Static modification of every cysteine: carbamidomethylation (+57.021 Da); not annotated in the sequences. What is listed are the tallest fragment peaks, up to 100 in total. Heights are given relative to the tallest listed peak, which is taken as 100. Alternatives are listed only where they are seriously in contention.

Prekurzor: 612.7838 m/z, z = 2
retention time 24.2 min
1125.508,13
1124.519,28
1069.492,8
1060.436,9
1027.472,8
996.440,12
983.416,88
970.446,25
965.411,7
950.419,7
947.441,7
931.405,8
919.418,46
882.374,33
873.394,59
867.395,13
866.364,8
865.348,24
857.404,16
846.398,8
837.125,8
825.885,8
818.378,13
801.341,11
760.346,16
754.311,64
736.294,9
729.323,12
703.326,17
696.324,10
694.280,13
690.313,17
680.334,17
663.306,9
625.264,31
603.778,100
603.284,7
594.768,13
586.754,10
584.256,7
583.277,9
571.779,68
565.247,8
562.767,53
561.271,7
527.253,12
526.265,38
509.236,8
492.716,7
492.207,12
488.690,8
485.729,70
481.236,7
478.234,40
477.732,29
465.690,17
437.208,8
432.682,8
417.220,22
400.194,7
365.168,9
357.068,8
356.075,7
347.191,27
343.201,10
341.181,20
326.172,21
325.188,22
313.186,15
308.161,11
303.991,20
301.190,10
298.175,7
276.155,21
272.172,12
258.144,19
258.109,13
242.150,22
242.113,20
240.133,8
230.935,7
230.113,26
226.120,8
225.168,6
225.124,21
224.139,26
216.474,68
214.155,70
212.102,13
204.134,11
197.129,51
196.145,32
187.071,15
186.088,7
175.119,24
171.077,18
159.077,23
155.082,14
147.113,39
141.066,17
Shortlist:
1. QLTQEM[Oxidation]MAEK	very strong
Bond coverage: 8 of 9 | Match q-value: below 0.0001 | From protein: Kinectin 1 (KTN1, A0AAA9SFW6) | Protein positions: 357-366 | Stretches of unproven order: Q1-L2
Identified fragments: [(147.113, "y1"), (214.155, "a2"), (224.139, "b2-18"), (225.124, "b2-17"), (242.150, "b2"), (258.144, "y2-18"), (276.155, "y2"), (325.188, "b3-18"), (326.172, "b3-17"), (343.201, "b3"), (347.191, "y3"), (432.682, "y7-18^2+"), (478.234, "y4"), (492.207, "y8^2+"), (561.271, "y5-64"), (583.277, "b5-17"), (603.778, "prec-18^2+"), (625.264, "y5"), (690.313, "y6-64"), (729.323, "b6-18"), (736.294, "y6-18"), (754.311, "y6"), (865.348, "y7-17"), (882.374, "y7"), (919.418, "y8-64"), (931.405, "b8-18"), (965.411, "y8-18"), (983.416, "y8"), (1060.436, "b9-18")]

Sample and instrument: The sample material stems from Bos taurus. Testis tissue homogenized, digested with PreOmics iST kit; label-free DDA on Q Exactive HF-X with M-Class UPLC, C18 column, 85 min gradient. Experimental condition: material: testes parenchyma. The proteins were cleaved with trypsin. Peptides were fragmented with HCD.